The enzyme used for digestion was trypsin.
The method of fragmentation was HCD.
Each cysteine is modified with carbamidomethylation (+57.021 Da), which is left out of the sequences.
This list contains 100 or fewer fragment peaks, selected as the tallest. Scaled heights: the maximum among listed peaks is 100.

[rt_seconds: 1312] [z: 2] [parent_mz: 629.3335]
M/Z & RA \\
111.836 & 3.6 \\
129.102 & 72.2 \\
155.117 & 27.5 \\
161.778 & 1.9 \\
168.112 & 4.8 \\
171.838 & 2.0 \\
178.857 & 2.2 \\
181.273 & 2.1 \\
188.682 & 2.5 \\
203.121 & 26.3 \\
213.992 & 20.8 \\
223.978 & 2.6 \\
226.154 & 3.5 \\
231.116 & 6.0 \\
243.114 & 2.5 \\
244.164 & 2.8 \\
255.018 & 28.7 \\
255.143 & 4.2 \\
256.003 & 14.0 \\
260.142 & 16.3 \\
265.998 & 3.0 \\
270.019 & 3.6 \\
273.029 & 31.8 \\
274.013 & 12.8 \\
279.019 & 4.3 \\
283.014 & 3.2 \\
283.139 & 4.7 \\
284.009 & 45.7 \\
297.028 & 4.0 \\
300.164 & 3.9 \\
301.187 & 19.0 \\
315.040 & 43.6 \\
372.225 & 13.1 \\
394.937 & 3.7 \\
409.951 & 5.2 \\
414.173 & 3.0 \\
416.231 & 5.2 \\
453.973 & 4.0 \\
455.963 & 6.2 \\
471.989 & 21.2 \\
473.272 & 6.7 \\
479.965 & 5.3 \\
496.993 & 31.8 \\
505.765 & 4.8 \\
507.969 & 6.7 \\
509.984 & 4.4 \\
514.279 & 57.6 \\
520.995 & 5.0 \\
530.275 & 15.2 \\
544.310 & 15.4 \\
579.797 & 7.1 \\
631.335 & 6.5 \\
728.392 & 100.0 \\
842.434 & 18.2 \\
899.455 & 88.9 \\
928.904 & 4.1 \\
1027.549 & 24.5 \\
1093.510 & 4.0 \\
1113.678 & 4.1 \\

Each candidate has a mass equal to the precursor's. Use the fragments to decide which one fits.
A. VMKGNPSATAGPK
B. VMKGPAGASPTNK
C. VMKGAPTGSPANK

A = VMKGNPSATAGPK. b and y ion matches: 15 for A, 7 for B and 7 for C.

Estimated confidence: 0.99
Fragment ions: {"y1-18": 129.102, "a2": 203.121, "y2-18": 226.154, "b2": 231.116, "y2": 244.164, "internal MK": 260.142, "internal KGN": 300.164, "y3": 301.187, "y4": 372.225, "b4": 416.231, "y5": 473.272, "y11-17^2": 505.765, "y11^2": 514.279, "b5": 530.275, "y6": 544.310, "y12^2": 579.797, "y7": 631.335, "y8": 728.392, "y9": 842.434, "y10": 899.455, "y11": 1027.549}